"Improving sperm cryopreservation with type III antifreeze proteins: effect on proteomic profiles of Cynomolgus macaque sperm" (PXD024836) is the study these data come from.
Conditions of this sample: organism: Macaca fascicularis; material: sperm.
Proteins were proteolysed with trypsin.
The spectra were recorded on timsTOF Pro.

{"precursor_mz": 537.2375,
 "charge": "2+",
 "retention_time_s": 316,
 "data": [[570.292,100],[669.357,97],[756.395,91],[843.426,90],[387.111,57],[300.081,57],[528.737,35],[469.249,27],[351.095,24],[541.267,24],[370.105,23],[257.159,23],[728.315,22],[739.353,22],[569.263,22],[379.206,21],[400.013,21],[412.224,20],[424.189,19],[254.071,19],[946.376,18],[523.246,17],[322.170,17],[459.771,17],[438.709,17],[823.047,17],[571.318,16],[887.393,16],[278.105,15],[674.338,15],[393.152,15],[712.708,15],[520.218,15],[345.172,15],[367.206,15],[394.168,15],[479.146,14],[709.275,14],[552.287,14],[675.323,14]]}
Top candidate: DDSSVTGHQK, probability 99%
Modifications: none; Elemental formula: C42H68N14O19; Monoisotopic mass: 1072.4785 Da; Share of listed intensity explained: 59%; Backbone bonds with an ion: 6 of 9; Residues the ladder does not order: H8-K10
Fragment assignments: 570.292 [y5], 669.357 [y6], 756.395 [y7], 843.426 [y8], 387.111 [b4-18], 300.081 [b3-18], 528.737 [precursor-17^2], 469.249 [y4], 257.159 [y2-18], 739.353 [y7-17], 412.224 [y3], 424.189 [int(TGHQ)], 345.172 [int(SVTG)], 552.287 [y5-18]